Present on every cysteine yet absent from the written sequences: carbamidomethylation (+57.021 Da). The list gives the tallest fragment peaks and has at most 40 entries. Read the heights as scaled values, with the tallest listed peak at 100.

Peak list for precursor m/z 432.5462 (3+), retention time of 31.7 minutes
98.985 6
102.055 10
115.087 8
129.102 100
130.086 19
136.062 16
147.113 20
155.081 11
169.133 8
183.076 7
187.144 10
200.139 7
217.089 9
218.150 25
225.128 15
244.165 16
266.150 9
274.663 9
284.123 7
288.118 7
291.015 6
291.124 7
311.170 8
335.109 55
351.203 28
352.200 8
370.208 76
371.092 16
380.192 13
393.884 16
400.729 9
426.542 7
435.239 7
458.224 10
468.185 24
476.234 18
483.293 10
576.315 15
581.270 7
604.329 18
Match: EAKS(ph)PVKEEAK
Certainty: confident, 99%
Runners-up: none
PTMs: phosphorylation on S4
Formula: C52H91N14O22P
Precursor mass error: -0.2 ppm
Share of listed intensity explained: 40%
Bonds covered: 6 of 10
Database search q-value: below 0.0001
Neutral mass: 1294.617 Da
Order not fixed by the main ion series: E1-S4
Fragment assignments:
m/z 102.055: a1
m/z 129.102: y1-H2O
m/z 130.086: y1-NH3
m/z 147.113: y1
m/z 183.076: b2-H2O
m/z 200.139: y2-H2O
m/z 218.150: y2
m/z 311.170: b3-H2O
m/z 352.200: y6^2
m/z 400.729: y7^2
m/z 426.542: precursor-H2O^3
m/z 435.239: y8-H3PO4^2
m/z 458.224: y4-H2O
m/z 476.234: y4
m/z 604.329: y5

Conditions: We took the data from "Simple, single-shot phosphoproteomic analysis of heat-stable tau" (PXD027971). The study covers Macaca mulatta and Rattus norvegicus. Digested with trypsin. Instrument | Q Exactive.